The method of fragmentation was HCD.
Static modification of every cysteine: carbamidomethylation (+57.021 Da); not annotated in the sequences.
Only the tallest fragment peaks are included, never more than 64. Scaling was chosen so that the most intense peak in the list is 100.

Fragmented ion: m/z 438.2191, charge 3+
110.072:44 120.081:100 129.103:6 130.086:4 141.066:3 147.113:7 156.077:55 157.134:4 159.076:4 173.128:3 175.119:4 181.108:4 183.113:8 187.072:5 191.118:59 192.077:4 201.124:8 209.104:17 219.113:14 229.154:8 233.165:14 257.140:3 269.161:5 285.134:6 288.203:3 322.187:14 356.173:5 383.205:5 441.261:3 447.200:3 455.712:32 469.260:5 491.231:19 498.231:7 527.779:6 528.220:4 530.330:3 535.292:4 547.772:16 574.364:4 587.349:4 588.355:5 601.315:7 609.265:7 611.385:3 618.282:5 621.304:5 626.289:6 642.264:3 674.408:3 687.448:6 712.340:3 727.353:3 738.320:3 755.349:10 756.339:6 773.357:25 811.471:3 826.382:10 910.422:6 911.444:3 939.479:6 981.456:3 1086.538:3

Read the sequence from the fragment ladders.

Charge 3+ and m/z 438.2191 put the neutral mass of the precursor at 1311.635 Da.

y ions, from the C-terminus, starting at water plus a proton (19.018):
y1 156.077: +137.059 = H
y2 269.161: +113.084 = L/I
y3 383.205: +114.044 = N
y4 498.231: +115.026 = D
y5 626.289: +128.058 = Q
y6 773.357: +147.068 = F
y7 910.422: +137.065 = H
y8 981.456: +71.034 = A
Spacing between the final y ion and MH+: 331.19 = a gap of unknown composition

Sequence with mass gaps: [331.19]AHFQDNLH. L = Leu or Ile.

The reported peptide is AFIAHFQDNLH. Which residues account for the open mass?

331.19 = AFI (calculated 331.190)
Calculated mass 1311.636 Da; observed 1311.635 Da.

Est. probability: 99%
Fragment annotation: immonium H (110.072), immonium F (120.081), y1 (156.077), internal AH-CO (181.108), a2 (191.118), internal AH (209.104), b2 (219.113), internal HF-CO (257.140), y2 (269.161), internal HF (285.134), internal IAH (322.187), internal AHF (356.173), y3 (383.205), y7-NH3++ (447.200), y7++ (455.712), y8++ (491.231), y4 (498.231), internal HFQD (528.220), y9++ (547.772), y5-NH3 (609.265), y10++ (621.304), y5 (626.289), y6-H2O (755.349), y6 (773.357), y7 (910.422), y8 (981.456)